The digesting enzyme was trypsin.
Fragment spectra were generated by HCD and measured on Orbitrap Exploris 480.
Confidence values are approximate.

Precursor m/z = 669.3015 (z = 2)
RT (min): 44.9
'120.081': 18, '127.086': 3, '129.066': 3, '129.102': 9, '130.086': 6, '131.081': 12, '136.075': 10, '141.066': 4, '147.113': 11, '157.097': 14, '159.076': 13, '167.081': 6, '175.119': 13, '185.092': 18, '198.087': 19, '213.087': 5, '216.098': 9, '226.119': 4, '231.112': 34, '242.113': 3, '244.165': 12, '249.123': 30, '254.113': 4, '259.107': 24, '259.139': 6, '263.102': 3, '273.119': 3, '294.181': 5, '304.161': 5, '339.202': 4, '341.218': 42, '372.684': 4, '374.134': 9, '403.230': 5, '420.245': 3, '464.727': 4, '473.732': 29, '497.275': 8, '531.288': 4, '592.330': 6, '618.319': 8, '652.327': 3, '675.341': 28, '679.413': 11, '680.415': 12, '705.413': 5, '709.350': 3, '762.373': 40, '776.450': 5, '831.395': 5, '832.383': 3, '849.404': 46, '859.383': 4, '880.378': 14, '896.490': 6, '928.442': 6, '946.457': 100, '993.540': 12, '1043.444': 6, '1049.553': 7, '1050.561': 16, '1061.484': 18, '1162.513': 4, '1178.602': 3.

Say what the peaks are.
y1 175.119, y2 304.161, y3 403.230, y4 531.288, y5 618.319, y6 675.341, y7 762.373, y8 849.404, y9 946.457, y9++ 473.732, y10 1061.484, y7-H2O++ 372.684, y8-H2O 831.395, y8-NH3 832.383, y9-H2O 928.442, y9-H2O++ 464.727, b2-H2O 259.107, b3-H2O 374.134, a2 249.123, internal PS-CO 157.097, internal PS-H2O 167.081, internal PS 185.092, internal SQ-H2O 198.087, internal DP 213.087, internal SQ 216.098, internal FD 263.102, internal GSQ 273.119, imm(F) 120.081

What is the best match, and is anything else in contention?
EFDPSSGSQVER - 99%

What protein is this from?
Phospholipid-transporting ATPase (Mp_4g23410, A0AAF6BCY8), residues 581 to 592 (not unique: other genes encoding it, 1).

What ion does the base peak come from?
The annotation at m/z 946.457 is y9, which stands for the last 9 residues (PSSGSQVER), charge 1+.